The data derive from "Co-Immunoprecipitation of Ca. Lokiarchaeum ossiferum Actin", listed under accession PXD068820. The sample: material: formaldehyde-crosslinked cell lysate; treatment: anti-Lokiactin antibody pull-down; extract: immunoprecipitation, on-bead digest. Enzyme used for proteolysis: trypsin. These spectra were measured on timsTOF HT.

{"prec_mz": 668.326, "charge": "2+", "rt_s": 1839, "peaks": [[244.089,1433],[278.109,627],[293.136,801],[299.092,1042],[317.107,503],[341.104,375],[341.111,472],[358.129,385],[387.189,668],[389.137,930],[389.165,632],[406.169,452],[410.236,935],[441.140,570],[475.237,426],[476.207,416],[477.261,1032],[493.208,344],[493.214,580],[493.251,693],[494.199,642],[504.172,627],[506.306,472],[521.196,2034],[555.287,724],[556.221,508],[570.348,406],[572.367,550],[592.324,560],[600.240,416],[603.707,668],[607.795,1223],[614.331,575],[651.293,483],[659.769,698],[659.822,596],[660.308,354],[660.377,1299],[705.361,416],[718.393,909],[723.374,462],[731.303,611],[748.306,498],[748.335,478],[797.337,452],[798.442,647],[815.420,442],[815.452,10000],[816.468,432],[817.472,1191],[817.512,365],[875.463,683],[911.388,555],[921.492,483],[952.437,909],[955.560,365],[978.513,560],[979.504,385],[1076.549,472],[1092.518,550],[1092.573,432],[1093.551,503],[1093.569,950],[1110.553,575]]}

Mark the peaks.
  244.089 b2
  293.136 y2
  341.111 b3-NH3
  358.129 b3
  406.169 internal QNY
  410.236 internal PGAIA
  477.261 y4
  504.172 b4-NH3
  521.196 b4
  600.240 b5-H2O
  659.822 prec-NH3 2+
  718.393 y7
  815.452 y8
  978.513 y9
  1092.573 y10

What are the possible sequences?
DQNYPGAIAIHH (0.99)

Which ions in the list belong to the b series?
b2, b3 and b4.

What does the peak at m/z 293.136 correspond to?
m/z 293.136 is identified as y2, representing the last 2 residues (HH), charge 1+.

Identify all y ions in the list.
y2, y4, y7, y8, y9 and y10.